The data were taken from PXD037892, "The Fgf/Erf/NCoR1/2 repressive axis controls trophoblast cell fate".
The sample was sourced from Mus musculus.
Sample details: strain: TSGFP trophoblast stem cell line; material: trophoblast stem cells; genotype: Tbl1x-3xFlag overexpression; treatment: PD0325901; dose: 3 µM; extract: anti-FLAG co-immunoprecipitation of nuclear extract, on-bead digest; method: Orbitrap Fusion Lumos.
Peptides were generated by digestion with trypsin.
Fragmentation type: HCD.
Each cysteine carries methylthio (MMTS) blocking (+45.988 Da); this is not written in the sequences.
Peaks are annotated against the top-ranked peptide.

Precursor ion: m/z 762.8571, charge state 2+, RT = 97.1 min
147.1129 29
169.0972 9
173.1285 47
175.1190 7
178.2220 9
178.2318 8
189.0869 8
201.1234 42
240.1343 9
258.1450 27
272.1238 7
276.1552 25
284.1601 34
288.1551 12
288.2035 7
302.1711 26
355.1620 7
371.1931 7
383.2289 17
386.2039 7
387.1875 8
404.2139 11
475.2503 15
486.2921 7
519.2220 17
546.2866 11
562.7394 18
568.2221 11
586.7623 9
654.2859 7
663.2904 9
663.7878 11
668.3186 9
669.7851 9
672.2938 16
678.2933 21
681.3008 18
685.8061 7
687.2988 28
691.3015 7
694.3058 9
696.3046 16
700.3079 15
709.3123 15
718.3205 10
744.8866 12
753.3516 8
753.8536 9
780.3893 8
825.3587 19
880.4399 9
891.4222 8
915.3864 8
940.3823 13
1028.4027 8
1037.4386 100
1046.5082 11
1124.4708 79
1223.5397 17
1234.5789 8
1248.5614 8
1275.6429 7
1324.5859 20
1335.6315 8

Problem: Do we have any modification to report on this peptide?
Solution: None.

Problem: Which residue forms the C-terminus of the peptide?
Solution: K, that is, lysine.

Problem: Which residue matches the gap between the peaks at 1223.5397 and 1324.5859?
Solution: Gap 101.0462: threonine (T), residue mass 101.0477.

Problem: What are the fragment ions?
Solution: y1 +K at 147.11, y6 at 568.22, y7 +L at 681.30, y9 +GS at 825.36, y10 +D at 940.38, y11 +P at 1037.44, y11^2+ at 519.22, y12 +S at 1124.47, y12^2+ at 562.74, y13 +V at 1223.54, y14 +T at 1324.59, b2 +TV at 201.12, b3 +T at 302.17, y7-H2O at 663.29, y14-NH3^2+ at 654.29, b3-H2O at 284.16, b4-H2O at 383.23, a2 at 173.13, precursor-H2O^2+ at 753.85, internal GSL-H2O at 240.13, internal GSL at 258.15, internal TVS at 288.16

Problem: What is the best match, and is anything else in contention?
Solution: TVTVSPDGSLCASGGK
P(correct): 0.99